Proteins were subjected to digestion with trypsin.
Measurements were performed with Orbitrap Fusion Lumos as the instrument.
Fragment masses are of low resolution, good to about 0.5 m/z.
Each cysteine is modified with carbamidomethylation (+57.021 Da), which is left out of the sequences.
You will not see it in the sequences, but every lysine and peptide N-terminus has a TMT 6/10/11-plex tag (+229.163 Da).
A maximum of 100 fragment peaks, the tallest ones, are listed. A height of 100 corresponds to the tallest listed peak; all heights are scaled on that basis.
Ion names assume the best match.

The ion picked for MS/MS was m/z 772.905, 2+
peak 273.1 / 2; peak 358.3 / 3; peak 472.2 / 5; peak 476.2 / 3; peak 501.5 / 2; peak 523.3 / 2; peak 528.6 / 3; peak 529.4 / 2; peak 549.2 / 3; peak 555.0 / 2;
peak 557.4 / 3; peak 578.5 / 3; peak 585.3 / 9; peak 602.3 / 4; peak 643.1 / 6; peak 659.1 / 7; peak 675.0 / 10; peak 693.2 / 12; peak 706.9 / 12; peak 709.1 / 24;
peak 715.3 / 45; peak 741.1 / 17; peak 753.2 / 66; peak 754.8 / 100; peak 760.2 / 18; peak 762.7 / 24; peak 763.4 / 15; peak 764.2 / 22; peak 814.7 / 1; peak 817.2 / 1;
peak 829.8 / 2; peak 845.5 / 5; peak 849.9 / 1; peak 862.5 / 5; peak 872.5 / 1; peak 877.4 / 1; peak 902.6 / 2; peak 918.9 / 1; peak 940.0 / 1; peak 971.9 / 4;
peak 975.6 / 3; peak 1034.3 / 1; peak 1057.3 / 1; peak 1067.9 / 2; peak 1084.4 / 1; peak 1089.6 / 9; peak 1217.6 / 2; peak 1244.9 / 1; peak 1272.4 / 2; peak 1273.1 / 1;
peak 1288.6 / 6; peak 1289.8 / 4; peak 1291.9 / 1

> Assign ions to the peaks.
476.2 → y4
643.1 → y5 +S[+79.9663]
472.2 → b2 +QN
585.3 → b3 +L
845.5 → b5 +FL
602.3 → y6-H3PO4
862.5 → y8-H3PO4
975.6 → y9-H3PO4
1089.6 → y10-H3PO4
557.4 → a3
715.3 → y7-H3PO4 or b4-NH3
764.2 → precursor-H2O++

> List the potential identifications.
1. QNLFLGS[+79.9663]LTSR: highly likely, 95%

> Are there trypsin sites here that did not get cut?
No missed sites.

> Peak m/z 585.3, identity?
m/z 585.3 is b3: the first 3 residues (QNL), charge 1+.